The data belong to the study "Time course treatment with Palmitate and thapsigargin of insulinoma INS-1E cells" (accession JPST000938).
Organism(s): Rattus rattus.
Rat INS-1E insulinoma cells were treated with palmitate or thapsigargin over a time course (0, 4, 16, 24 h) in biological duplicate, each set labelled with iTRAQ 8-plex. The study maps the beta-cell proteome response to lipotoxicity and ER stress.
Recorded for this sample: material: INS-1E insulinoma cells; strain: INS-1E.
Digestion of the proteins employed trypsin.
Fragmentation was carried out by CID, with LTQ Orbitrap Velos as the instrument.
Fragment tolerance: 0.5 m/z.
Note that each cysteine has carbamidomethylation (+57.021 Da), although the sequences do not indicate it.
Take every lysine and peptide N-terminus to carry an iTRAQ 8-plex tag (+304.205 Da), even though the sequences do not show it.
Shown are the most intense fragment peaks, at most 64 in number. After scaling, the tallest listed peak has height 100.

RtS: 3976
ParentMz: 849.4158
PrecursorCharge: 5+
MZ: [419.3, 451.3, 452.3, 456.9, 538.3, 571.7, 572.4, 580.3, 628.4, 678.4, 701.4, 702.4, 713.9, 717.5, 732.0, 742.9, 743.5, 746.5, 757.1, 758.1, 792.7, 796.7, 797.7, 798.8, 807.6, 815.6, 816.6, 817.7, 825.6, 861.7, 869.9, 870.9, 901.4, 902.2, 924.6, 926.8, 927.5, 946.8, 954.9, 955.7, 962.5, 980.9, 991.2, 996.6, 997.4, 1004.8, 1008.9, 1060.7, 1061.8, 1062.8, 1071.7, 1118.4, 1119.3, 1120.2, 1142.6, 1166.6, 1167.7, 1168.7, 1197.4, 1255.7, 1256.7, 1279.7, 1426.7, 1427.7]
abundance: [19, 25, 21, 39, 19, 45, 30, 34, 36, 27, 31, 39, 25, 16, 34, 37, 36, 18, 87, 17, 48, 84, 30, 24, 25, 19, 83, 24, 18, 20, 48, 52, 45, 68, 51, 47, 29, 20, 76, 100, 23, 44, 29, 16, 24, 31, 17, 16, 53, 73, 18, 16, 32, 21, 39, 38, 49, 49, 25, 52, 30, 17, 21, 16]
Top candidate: FQSSAVM(+15.99)ALQEACESYLVGLFEDTNLCAIH(+15.99)AK
Estimated probability: 30%
Measured neutral mass: 4242.043 Da
Identified fragments: y1 451.3 | b2 580.3 | y10 2+ 732.0 | y11 2+ 796.7 | b5 825.6 | b6 924.6 | y13 2+ 926.8 | y15 2+ 1004.8 | b7 1071.7 | b17 2+ 1118.4 | b8 or y17 2+ 1142.6 | b9 1255.7 | b9 isotope 1256.7